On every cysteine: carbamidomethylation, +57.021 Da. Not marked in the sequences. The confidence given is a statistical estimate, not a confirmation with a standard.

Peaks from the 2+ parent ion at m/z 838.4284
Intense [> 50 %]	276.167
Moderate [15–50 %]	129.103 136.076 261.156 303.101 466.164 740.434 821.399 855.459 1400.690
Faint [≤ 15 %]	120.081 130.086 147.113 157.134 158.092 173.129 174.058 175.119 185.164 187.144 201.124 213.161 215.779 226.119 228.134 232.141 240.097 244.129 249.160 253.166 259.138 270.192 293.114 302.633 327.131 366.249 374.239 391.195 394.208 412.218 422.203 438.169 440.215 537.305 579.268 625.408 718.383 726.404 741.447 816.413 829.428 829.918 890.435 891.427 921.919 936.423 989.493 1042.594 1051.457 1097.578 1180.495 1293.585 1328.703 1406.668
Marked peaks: y1 +R 175.119; y2 +T 276.167; y3 +D 391.195; y5 +ST 579.268; y7 +LE 821.399; y8 +D 936.423; y9 +D 1051.457; y10 +E 1180.495; y11 +L 1293.585; y12 +L 1406.668; b2 +IR 270.192; b5 +LLE 625.408; b6 +D 740.434; b7 +D 855.459; b9 +LE 1097.578; b12 +STD 1400.690; y1-NH3 158.092; y2-NH3 259.138; b2-NH3 253.166; b3-NH3 366.249; prec-H2O++ 829.428; prec-NH3++ 829.918
Proposed peptide: IRLLEDDLESTDTR, 99%
PTMs: none | Elemental formula: C69H118N20O28 | Monoisotopic mass: 1674.8424 Da | Cleavages seen: 10 of 13 | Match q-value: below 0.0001 | Residues the ladder does not order: I1-R2, L8-E9, S10-T11

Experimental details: Species of origin: Echinococcus multilocularis. Recorded for this sample: material: metacestode vesicle tissue; method: nanoLC C18, Q Exactive, data-dependent label-free. The peptides come from proteins digested with trypsin. Fragmentation = HCD.